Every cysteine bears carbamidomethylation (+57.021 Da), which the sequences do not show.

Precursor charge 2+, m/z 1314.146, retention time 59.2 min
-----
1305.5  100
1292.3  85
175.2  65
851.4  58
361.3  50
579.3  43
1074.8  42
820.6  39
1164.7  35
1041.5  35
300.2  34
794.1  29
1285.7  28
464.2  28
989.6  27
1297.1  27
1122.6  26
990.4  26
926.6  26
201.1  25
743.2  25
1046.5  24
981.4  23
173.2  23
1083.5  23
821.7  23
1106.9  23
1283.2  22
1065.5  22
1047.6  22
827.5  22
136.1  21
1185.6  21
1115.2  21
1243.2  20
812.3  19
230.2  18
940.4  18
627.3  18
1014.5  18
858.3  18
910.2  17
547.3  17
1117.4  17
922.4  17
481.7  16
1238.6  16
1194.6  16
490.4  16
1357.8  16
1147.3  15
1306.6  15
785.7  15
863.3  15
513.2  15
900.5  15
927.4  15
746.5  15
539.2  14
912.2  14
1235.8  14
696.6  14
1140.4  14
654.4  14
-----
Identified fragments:
* 175.2 = y1 +R
* 361.3 = y2 +W
* 490.4 = y3 +E
* 1014.5 = y8
* 794.1 = y14(2+)
* 851.4 = y15(2+) +D
* 1164.7 = y21(2+)
* 201.1 = b2 +TV
* 300.2 = b3 +V
* 926.6 = b9
* 1041.5 = b10 +D
* 173.2 = a2
* 1305.5 = precursor-18(2+)
* 136.1 = imm(Y)
* 927.4 = b9 M+1
Assignment: TVVYPGHGDDTTLGAERPSLAEWR, probability 99%
Molecular formula: C115H175N33O38
Share of listed intensity explained: 34%
Bond coverage: 8 of 23

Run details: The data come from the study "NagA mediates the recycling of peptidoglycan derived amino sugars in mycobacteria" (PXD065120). Organism(s): Mycolicibacterium smegmatis. The sample: material: whole cells; medium: Middlebrook 7H9; time: mid-exponential phase (OD600 0.8); genotype: nagA deletion mutant. Digestion was done with trypsin. Spectra were acquired on Orbitrap Fusion. Fragment m/z values are accurate only to about 0.5.